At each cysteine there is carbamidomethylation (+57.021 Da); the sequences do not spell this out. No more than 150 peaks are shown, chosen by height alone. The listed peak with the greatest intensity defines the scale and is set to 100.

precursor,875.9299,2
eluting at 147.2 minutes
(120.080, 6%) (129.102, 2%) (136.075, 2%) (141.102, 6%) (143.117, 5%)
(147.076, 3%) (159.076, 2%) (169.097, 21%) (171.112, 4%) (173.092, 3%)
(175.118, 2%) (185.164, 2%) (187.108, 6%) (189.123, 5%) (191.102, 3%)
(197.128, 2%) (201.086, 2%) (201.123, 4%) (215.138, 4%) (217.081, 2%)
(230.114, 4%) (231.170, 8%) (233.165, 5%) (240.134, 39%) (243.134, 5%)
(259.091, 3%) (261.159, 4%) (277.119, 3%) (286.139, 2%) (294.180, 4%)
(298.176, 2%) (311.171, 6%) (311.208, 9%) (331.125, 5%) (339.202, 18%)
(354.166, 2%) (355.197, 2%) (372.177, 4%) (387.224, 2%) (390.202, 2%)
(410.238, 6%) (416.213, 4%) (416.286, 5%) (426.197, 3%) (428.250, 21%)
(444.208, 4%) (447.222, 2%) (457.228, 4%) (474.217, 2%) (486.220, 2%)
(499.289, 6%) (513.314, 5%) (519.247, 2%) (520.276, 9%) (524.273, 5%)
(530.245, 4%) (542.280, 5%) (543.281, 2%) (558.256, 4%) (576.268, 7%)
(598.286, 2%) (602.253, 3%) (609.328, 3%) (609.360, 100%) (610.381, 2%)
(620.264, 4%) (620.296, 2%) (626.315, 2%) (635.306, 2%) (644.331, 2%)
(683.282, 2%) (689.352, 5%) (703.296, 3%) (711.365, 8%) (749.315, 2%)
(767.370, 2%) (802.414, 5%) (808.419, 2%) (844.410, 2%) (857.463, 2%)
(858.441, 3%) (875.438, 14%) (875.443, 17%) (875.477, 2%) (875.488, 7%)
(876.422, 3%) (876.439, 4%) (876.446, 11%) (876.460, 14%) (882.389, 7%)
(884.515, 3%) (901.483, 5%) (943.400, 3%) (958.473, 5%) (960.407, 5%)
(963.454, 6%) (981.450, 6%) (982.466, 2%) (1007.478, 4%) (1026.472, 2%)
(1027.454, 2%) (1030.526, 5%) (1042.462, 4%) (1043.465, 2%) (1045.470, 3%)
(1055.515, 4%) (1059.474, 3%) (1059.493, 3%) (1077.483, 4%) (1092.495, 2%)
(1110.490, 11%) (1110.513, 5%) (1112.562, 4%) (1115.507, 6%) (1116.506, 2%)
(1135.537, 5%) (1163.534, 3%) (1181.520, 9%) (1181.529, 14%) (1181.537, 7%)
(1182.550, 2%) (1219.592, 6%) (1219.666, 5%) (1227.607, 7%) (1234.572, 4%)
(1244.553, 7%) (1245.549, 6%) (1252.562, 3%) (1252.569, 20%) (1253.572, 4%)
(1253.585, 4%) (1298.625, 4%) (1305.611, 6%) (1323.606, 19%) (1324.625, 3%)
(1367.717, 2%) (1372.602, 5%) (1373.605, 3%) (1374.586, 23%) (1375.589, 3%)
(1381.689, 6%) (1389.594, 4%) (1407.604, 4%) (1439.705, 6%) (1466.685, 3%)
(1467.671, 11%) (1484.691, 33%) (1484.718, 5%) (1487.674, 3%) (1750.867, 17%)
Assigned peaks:
120.08 → imm F
171.11 → y2-H2O
189.12 → y2
233.17 → a2
261.16 → b2
390.20 → b3
428.25 → y5
499.29 → y6
519.25 → b4
620.30 → b5
882.39 → b7
963.45 → b8-H2O
981.45 → b8
1092.50 → b9-H2O
1110.49 → b9
1163.53 → b10-H2O
1181.54 → b10
1182.55 → b10 13C
1234.57 → b11-H2O
1252.57 → b11
1253.57 → b11 13C
1305.61 → b12-H2O
1323.61 → b12
Interpretation: LFEETFDVEAAAPAAVA
Conf.: very high
Modifications: none; Elemental formula: C80H119N17O27; Monoisotopic mass: 1749.8461 Da; Mass error: -0.5 ppm; Intensity explained: 17%; Bond coverage: 11 of 16; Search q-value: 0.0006; Protein: Large ribosomal subunit protein bL12 (rplL, A0A0V8S033); Location: 27-43; Species: Schaalia odontolytica; Peptide ends: one end was not made by the enzyme; Order taken from the database: L1-F2, F6-D7, P13-A15, V16-A17

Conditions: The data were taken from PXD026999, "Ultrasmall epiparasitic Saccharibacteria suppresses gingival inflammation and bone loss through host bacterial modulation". Taxonomy: Schaalia odontolytica. Sample conditions: material: cell wall; medium: brain heart infusion (BHI) broth; time: 24 h growth; extract: mutanolysin-released cell wall proteins. The protease here was trypsin. Instrument of acquisition: Orbitrap Fusion.